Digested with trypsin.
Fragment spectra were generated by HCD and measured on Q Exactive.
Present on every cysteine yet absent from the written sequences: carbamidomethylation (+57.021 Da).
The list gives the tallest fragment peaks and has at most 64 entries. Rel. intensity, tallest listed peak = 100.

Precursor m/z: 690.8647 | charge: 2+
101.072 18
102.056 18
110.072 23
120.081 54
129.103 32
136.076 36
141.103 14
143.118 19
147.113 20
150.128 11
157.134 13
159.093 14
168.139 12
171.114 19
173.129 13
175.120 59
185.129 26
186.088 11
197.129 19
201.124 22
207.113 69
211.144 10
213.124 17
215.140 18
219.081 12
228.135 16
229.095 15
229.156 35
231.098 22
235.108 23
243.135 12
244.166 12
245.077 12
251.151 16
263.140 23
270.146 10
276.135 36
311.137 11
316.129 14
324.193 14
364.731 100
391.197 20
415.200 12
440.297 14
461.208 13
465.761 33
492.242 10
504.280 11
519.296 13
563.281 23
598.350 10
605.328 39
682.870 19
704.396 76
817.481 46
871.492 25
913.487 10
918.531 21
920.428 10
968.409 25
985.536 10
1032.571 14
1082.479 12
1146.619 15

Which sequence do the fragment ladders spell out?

The precursor is at m/z 690.8647, its charge is 2+, and its neutral mass is 1379.715 Da.

With water plus a proton (19.018) as the starting point, the y ladder from the C-terminus reads:
y1 175.120: +156.102 = R
y3 391.197: +216.077 = tentatively D + T, or E + S, order unknown
y4 504.280: +113.083 = L/I
y5 605.328: +101.048 = T
y6 704.396: +99.068 = V
y7 817.481: +113.085 = L/I
y8 918.531: +101.050 = T
y9 1032.571: +114.040 = N
y10 1146.619: +114.048 = N
The last y ion falls 234.10 short of MH+, which corresponds to tentatively A + Y, or F + S, or H + P, order unknown

Result: [gap 234.10]NNTLVTL[gap 216.077]R, incomplete where a mass is shown. Any L could be I.

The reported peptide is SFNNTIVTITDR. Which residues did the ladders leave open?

234.10 = SF (calculated 234.100)
216.077 = TD (calculated 216.075)
The whole peptide comes to 1379.704 Da, against 1379.715 measured.

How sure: near certain, 99%
Assigned peaks:
120.08 imm. F
175.12 y1
207.11 a2
235.11 b2
391.20 y3
504.28 y4
605.33 y5
704.40 y6
817.48 y7
918.53 y8
1032.57 y9
1146.62 y10